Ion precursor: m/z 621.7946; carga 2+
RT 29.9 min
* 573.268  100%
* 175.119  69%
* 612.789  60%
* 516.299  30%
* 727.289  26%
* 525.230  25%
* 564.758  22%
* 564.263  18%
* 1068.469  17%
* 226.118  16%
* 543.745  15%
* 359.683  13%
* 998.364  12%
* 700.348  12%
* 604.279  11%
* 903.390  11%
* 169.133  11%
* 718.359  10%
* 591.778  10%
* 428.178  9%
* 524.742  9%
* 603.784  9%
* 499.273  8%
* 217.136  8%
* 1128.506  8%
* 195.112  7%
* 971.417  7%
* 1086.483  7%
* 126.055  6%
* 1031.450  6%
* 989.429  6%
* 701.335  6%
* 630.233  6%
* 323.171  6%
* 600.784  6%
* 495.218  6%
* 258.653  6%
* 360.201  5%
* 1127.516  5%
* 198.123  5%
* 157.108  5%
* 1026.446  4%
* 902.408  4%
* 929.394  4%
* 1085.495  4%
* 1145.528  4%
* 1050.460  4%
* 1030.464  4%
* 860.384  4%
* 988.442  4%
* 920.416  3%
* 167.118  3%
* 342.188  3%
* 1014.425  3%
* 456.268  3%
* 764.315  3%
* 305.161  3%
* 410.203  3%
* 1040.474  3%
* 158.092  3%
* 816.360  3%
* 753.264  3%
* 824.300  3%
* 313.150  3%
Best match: PPQSDSDGQRR
Assignment confidence: very high
Elemental formula: C48H79N19O20; Intensity explained: 78%; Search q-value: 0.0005; Measured neutral mass: 1241.575 Da; Peptide ends: one end was not made by the enzyme; Residues whose order the peaks leave open: S6-D7, G8-R10
Explained peaks: 175.12 is y(1), 516.30 is y(4), 718.36 is y(6), 359.68 is y(6)^2, 920.42 is y(8), 524.74 is y(9)^2, 1145.53 is y(10), 573.27 is y(10)^2, 195.11 is b(2), 323.17 is b(3), 410.20 is b(4), 525.23 is b(5), 727.29 is b(7), 1068.47 is b(10), 157.11 is y(1)-H2O, 158.09 is y(1)-NH3, 499.27 is y(4)-NH3, 700.35 is y(6)-H2O, 701.34 is y(6)-NH3, 816.36 is y(7)-NH3, 902.41 is y(8)-H2O, 903.39 is y(8)-NH3, 1030.46 is y(9)-H2O, 1031.45 is y(9)-NH3, 1127.52 is y(10)-H2O, 1128.51 is y(10)-NH3, 564.26 is y(10)-H2O^2, 564.76 is y(10)-NH3^2, 305.16 is b(3)-H2O, 1050.46 is b(10)-H2O, 167.12 is a(2), 1040.47 is a(10), 612.79 is parent-H2O^2, 198.12 is internal PQ-CO, 226.12 is internal PQ, 313.15 is internal PQS, 342.19 is internal GQR, 428.18 is internal PQSD, 630.23 is internal PQSDSD

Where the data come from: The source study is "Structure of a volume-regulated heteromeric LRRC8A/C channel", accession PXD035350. Species in the dataset: Homo sapiens and Mus musculus. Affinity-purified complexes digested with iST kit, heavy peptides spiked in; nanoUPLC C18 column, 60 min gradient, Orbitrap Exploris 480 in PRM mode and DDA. The digestion used trypsin. For these measurements the instrument was Orbitrap Exploris 480.